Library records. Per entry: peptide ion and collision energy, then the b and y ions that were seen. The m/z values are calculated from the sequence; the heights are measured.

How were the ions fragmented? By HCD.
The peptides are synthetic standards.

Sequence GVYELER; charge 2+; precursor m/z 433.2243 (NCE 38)
157.097[20] = b2
175.119[100] = y1
304.162[15] = y2
417.246[73] = y3
546.288[65] = y4
709.352[89] = y5

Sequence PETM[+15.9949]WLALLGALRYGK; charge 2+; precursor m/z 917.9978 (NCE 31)
147.113[4] = y1
204.134[3] = y2
227.103[23] = b2
328.150[21] = b3
367.198[8] = y3
475.186[28] = b4
523.299[11] = y4
587.869[2] = y11++
661.265[21] = b5
680.909[3] = y12++
707.420[12] = y6
734.903[5] = b13++
754.426[3] = y13++
764.441[79] = y7
774.349[16] = b6
804.950[15] = y14++
844.945[2] = b15++
845.386[14] = b7
869.471[4] = y15++
877.525[65] = y8
958.470[9] = b8
990.609[57] = y9
1061.647[100] = y10
1071.554[4] = b9
1174.731[56] = y11
1360.810[36] = y12
1507.845[6] = y13
1608.893[3] = y14

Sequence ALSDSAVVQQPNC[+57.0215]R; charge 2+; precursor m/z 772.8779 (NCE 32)
175.119[6] = y1
185.128[21] = b2
272.160[6] = b3
335.150[4] = y2
387.187[6] = b4
449.193[3] = y3
451.219[1] = y7++
474.219[6] = b5
545.257[14] = b6
546.245[90] = y4
644.325[13] = b7
674.304[36] = y5
737.359[1] = y13++
743.393[3] = b8
802.362[70] = y6
871.452[1] = b9
901.431[100] = y7
999.511[1] = b10
1000.499[52] = y8
1071.536[22] = y9
1158.568[18] = y10
1273.595[9] = y11
1360.627[17] = y12

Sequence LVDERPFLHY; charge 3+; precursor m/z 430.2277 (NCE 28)
182.081[16] = y1
213.160[8] = b2
319.140[21] = y2
338.676[1] = y5++
416.727[3] = y6++
432.224[10] = y3
457.229[9] = b4
481.248[44] = y7++
538.762[100] = y8++
579.293[3] = y4
588.296[69] = y9++
676.345[5] = y5
857.452[20] = b7
961.489[1] = y7
970.536[2] = b8
1076.516[1] = y8

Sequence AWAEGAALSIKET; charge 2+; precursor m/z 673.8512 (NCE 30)
120.066[5] = y1
249.108[3] = y2
258.124[100] = b2
329.161[27] = b3
377.203[36] = y3
458.203[5] = b4
490.287[9] = y4
515.225[4] = b5
577.319[20] = y5
586.262[7] = b6
638.333[2] = y12++
657.299[6] = b7
690.403[11] = y6
761.440[13] = y7
832.477[5] = y8
857.415[2] = b9
889.499[24] = y9
970.499[11] = b10
1018.542[21] = y10
1089.579[44] = y11
1227.637[1] = b12

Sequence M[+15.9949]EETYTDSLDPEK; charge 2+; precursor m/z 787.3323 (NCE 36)
147.113[13] = y1
276.155[9] = y2
277.085[25] = b2
373.208[100] = y3
406.128[19] = b3
488.235[15] = y4
507.176[4] = b4
601.319[3] = y5
688.351[12] = y6
803.378[9] = y7
904.426[16] = y8
1067.489[11] = y9
1168.537[9] = y10
1297.579[5] = y11

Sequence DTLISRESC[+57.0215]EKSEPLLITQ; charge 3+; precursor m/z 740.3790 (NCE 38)
147.076[100] = y1
217.082[18] = b2
248.124[96] = y2
330.166[14] = b3
443.250[2] = b4
660.317[5] = b11++
686.383[5] = b6
703.833[7] = b12++
768.354[14] = b13++
815.426[6] = b7
816.880[6] = b14++
873.422[6] = b15++
902.458[7] = b8
929.964[3] = b16++
1062.488[6] = b9
1191.531[20] = b10
1319.626[5] = b11
1535.701[2] = b13

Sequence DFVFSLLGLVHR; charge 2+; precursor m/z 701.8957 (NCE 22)
175.119[18] = y1
263.103[52] = b2
312.178[24] = y2
362.171[57] = b3
411.246[26] = y3
447.780[3] = y8++
509.239[15] = b4
521.314[39] = y9++
524.330[16] = y4
570.848[39] = y10++
581.352[100] = y5
596.271[12] = b5
644.382[14] = y11++
694.436[65] = y6
709.356[20] = b6
807.520[22] = y7
822.440[18] = b7
879.461[7] = b8
894.552[45] = y8
992.545[8] = b9
1041.620[47] = y9
1091.614[4] = b10
1140.689[7] = y10
1228.672[9] = b11